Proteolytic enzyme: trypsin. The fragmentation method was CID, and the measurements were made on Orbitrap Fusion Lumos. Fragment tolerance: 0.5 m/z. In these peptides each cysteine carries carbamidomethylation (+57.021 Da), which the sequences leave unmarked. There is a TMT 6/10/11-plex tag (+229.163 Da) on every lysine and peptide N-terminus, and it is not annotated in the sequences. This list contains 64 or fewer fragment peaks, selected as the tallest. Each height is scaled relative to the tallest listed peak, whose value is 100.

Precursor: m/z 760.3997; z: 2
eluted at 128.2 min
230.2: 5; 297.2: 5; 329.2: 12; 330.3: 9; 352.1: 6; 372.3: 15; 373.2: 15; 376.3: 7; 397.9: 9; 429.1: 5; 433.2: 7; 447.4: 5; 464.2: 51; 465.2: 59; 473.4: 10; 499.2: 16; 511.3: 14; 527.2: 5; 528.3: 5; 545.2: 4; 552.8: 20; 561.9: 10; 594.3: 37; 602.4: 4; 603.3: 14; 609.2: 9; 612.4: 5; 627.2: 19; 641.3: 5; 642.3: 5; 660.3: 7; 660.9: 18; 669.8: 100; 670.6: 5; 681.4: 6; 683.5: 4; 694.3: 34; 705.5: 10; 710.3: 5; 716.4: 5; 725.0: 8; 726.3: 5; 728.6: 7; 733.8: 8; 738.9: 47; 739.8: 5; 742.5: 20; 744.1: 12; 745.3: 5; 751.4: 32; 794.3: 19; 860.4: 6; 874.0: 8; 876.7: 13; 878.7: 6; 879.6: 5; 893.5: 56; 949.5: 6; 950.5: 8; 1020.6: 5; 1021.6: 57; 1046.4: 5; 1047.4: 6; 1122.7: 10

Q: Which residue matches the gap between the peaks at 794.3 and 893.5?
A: The observed gap, 99.2, agrees with the residue mass of valine (V), 99.1.

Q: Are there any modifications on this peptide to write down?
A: No modification to report.

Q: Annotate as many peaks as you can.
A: 297.2 (y2 +DY), 499.2 (y4 +TT), 627.2 (y5 +Q), 726.3 (y6 +V), 594.3 (b4), 681.4 (b5 +S), 794.3 (b6 +L), 397.9 (b6^2), 893.5 (b7 +V), 1021.6 (b8 +Q), 511.3 (b8^2), 1122.7 (b9 +T), 561.9 (b9^2), 669.8 (b11^2 +TD), 609.2 (y5-18), 751.4 (p-18^2)

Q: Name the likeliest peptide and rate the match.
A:
- HGGLSLVQTTDY	99%

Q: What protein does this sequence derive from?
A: Selenide, water dikinase 1 (Sephs1, A6JLZ9), residues 77 to 88.

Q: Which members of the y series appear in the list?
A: y2, y4, y5 and y6.

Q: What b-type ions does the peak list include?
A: b4, b5, b6, b7, b8, b9 and b11.